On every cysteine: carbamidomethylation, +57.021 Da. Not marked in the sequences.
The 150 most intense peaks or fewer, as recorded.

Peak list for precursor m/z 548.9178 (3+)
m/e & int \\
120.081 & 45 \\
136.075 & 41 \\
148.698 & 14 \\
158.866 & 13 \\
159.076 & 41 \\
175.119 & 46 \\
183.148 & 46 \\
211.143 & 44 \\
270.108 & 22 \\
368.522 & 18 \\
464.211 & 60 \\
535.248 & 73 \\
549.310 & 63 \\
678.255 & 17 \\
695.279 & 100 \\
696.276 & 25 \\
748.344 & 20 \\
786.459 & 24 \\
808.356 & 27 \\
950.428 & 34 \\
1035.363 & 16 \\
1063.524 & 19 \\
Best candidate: DATMYLAALCASSDR - firm, 99%
Chemical formula: C67H109N19O25S2
Theoretical neutral mass: 1643.7283 Da
Precursor mass error: +2.0 ppm
Matched intensity: 65%
Bonds covered: 7 of 14
Protein: Nephrocystin 3-like N-terminal domain-containing protein (ASPBRDRAFT_162737, A0A1L9U5M6)
Protein positions: 1375-1389
Protein's organism: Aspergillus brasiliensis
Observed mass: 1643.732 Da
Stretches of unproven order: D1-Y5, S12-D14
Peak assignments: imm(Y) 136.075, a2 159.076, y1 175.119, b3-H2O 270.108, y4 464.211, y5 535.248, y6-NH3 678.255, y6 695.279, y6 13C 696.276, b7-H2O 748.344, y7 808.356, y9 950.428, y10 1063.524

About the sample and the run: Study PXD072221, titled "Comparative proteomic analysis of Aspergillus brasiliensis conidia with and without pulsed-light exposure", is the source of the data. Organism(s): Aspergillus brasiliensis CBS 101740. Experimental condition: strain: CBS 101740; material: conidia; treatment: untreated control; dose: 0 J/cm2. Digested with trypsin. Instrument: Q Exactive HF.